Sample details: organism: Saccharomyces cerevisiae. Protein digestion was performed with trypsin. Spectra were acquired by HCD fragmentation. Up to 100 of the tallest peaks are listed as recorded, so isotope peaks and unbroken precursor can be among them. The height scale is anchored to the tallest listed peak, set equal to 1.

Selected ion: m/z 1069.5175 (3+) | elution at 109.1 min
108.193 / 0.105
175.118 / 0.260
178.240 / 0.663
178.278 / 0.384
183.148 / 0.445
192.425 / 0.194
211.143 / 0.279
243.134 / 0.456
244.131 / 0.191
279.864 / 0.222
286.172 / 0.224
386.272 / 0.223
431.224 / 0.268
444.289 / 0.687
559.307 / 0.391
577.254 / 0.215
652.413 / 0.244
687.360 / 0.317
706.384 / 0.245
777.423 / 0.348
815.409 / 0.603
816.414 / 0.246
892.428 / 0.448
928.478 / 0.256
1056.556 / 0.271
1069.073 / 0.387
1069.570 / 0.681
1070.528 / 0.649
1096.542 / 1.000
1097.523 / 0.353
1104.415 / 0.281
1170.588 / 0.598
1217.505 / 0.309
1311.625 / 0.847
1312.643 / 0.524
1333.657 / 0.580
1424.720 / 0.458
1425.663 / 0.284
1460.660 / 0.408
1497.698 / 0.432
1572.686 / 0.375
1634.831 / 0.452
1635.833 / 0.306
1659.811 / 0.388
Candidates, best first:
1. LEIPEFM(+15.99)HDESDIPILSQGFDAFDGLVR - fairly confident
Mods: oxidation on M7 | Molecular formula: C144H216N34O47S | Monoisotopic mass: 3205.5278 Da | Explained intensity: 35%
Matched peaks:
- y1, 175.118
- y4, 444.289
- y5, 559.307
- y6, 706.384
- y7, 777.423
- y10, 1096.542
- y12, 1311.625
- y13, 1424.720
- y15, 1634.831
- y20++, 1097.523
- b2, 243.134
- b13, 1572.686
- y15 isotope, 1635.833